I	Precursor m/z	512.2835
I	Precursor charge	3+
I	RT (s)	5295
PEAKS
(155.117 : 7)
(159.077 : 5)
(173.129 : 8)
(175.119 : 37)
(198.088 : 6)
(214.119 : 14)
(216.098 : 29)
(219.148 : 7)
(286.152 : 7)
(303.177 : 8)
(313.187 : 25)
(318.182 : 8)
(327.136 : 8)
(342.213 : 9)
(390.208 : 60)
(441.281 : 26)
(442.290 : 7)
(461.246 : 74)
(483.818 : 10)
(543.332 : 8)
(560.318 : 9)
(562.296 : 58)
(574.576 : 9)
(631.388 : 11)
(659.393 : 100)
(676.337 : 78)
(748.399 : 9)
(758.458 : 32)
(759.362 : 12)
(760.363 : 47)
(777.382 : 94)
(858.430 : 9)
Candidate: KAAAVAFVTNTASQR (confident, 99%)
Chemical formula: C66H111N21O21; Mass error: +1.5 ppm; Intensity explained: 88%; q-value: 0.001; Observed mass: 1533.829 Da
Fragment matches:
- AS internal, 159.077
- y1, 175.119
- TN-H2O internal, 198.088
- AAA internal, 214.119
- TN internal, 216.098
- y2-NH3, 286.152
- y2, 303.177
- AAAV internal, 313.187
- VAF internal, 318.182
- b4, 342.213
- y3, 390.208
- b5, 441.281
- y4, 461.246
- y5, 562.296
- a7, 631.388
- b7, 659.393
- y6, 676.337
- b8, 758.458
- y7-NH3, 760.363
- y7, 777.382

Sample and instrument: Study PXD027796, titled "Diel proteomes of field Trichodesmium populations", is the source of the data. Conditions of this sample: organism: Trichodesmium; material: colonies of mixed morphology; setting: open ocean surface, subtropical Atlantic; extract: SDS protein extract, tryptic digest. The proteins underwent trypsin digestion. Instrument: Q Exactive HF.